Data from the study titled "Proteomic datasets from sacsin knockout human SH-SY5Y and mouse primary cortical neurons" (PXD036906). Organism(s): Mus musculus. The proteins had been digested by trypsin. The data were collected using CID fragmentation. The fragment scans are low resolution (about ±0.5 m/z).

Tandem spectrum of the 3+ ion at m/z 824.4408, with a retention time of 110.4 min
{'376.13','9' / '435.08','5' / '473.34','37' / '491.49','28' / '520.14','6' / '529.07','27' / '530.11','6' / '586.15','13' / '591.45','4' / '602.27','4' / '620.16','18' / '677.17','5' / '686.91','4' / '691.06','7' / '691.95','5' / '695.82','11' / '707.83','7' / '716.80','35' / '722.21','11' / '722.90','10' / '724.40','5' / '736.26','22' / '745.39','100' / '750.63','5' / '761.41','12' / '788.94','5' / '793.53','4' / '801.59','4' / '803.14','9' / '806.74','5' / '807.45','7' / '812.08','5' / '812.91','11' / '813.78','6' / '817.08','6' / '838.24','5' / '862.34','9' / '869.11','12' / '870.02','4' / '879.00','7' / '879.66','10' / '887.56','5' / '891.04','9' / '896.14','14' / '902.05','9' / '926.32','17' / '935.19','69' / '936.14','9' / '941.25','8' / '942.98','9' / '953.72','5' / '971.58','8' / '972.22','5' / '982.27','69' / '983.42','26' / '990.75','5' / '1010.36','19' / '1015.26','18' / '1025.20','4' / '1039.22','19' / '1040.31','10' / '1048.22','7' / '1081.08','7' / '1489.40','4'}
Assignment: [TMT6plex]-DAIPENLPPLTAD[Carbamidomethyl]FAEDK[TMT6plex] (0.65); another sequence or form (0.35)
Measured neutral mass: 2470.301 Da
Peak annotations:
- 376.13: y_1
- 529.07: b_3
- 530.11: b_3 13C
- 602.27: y_3-18
- 620.16: y_3
- 686.91: b_11-18^2
- 691.06: y_4
- 695.82: b_11^2
- 722.21: b_12-18^2
- 736.26: y_11-18^2
- 745.39: y_11^2
- 838.24: y_5
- 869.11: b_6
- 870.02: b_6 13C
- 891.04: b_14^2
- 926.32: b_15^2
- 971.58: y_15^2
- 982.27: b_7
- 983.42: b_7 13C
- 990.75: b_16^2
- 1010.36: y_6
- 1489.40: y_11